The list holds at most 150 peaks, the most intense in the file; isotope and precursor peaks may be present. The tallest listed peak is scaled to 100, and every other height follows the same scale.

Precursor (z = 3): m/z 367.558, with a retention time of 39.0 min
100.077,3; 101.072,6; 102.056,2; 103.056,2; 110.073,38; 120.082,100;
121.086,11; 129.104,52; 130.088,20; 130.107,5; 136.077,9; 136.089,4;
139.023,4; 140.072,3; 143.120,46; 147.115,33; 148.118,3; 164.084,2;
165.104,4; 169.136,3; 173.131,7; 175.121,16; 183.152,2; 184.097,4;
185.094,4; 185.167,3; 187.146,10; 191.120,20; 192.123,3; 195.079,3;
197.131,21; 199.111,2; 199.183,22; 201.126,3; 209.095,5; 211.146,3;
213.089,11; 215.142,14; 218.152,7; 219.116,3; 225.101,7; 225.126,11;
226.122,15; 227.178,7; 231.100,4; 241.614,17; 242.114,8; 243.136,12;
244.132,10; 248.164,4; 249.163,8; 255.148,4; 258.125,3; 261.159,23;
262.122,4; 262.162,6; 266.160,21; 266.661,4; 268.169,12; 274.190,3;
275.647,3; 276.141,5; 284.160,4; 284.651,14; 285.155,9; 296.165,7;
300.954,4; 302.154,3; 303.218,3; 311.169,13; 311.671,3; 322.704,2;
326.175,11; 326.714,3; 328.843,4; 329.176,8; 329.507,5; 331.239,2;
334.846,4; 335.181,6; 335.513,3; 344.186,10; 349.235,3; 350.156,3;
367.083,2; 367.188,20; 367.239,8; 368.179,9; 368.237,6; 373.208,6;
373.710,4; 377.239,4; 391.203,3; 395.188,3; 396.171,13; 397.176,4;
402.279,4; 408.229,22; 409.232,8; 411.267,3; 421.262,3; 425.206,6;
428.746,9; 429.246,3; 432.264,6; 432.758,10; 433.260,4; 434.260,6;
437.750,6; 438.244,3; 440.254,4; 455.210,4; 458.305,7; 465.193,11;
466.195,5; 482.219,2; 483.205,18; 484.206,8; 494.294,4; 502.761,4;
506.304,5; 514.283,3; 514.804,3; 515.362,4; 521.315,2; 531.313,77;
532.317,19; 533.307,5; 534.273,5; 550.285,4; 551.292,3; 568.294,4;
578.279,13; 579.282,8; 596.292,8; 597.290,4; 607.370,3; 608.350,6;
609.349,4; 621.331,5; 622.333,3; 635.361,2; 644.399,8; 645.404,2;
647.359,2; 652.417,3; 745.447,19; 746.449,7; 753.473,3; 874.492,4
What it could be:
#1 ILETIPMKR (99%)
Calculated monoisotopic mass: 1099.6424 Da | Share of listed intensity explained: 19% | Backbone bonds with an ion: 8 of 8 | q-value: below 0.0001 | Measured neutral mass: 1099.652 Da | Order not fixed by the main ion series: none
Fragment assignments: y4 531.313; a2 199.183; y4²⁺ 266.160; y4 iso1 532.317; y6 745.447; y1 175.121; y7-H2O²⁺ 428.746; y5 644.399; y6 iso1 746.449; b2 227.178; y7²⁺ 437.750; y3 434.260; y8²⁺ 494.294; y4²⁺ iso1 266.661; y7 874.492; y4-NH3 514.283; y2 303.218; y7-H2O²⁺ iso1 429.246; imm(E) 102.056; y5²⁺ 322.704; y5 iso1 645.404
Apparently also in the isolation window: AFQTHLALAK/3 at m/z 367.22, with y1 147.115; y2 218.152; b2 219.116; y3 331.239; y4 402.279; y5 515.362; y7 753.473

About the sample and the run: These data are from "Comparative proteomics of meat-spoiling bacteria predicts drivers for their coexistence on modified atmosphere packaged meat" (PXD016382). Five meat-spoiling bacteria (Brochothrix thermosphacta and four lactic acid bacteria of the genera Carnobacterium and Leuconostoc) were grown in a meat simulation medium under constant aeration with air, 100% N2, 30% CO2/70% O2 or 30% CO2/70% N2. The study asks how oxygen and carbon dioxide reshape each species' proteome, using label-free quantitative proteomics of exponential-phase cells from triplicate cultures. The sample: material: bacterial cells; medium: meat simulation medium; time: exponential growth phase. Protease used: trypsin. Setup: Q Exactive HF-X, HCD.